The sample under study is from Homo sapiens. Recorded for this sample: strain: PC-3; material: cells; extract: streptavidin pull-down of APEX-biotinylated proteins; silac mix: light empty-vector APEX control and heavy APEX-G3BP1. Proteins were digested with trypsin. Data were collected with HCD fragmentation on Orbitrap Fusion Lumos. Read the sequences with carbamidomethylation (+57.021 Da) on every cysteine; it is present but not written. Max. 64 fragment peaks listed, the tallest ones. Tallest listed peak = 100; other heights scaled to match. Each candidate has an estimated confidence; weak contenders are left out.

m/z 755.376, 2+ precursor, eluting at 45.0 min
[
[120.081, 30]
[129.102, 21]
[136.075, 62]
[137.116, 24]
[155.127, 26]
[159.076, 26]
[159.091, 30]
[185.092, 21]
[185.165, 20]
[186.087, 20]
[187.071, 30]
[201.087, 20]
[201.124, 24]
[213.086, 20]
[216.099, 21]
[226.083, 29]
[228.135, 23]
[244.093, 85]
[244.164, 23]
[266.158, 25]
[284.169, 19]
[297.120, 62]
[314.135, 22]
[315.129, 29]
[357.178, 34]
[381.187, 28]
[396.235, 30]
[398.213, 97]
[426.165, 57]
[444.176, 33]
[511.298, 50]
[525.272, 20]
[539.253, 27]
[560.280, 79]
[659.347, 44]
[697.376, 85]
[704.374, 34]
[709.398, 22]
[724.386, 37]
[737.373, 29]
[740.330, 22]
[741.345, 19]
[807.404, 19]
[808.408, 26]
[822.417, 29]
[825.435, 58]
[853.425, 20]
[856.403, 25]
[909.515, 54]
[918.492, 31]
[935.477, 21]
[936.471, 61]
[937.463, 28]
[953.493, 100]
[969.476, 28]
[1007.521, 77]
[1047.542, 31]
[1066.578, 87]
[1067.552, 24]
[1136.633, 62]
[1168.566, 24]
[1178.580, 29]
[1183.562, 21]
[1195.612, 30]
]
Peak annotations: 137.116 y1-H2O, 155.127 y1, 159.091 imm W, 186.087 internal AN, 201.087 b2, 216.099 internal NE-CO, 226.083 internal NE-H2O, 228.135 internal IN, 244.093 internal NE, 266.158 y2-H2O, 284.169 y2, 297.120 b3-H2O, 315.129 b3, 357.178 internal NEL, 381.187 y3-NH3, 398.213 y3, 426.165 b4-H2O, 444.176 b4, 511.298 y4, 697.376 y5, 808.408 y6-NH3, 825.435 y6, 935.477 y7-H2O, 936.471 y7-NH3, 953.493 y7, 1066.578 y8, 1195.612 y9
Possible sequences: {"EANELQQWINEK(+8.01)": "99%"}
Intensity explained: 50%
Organism: Homo sapiens
Order not shown by the fragments: E1-A2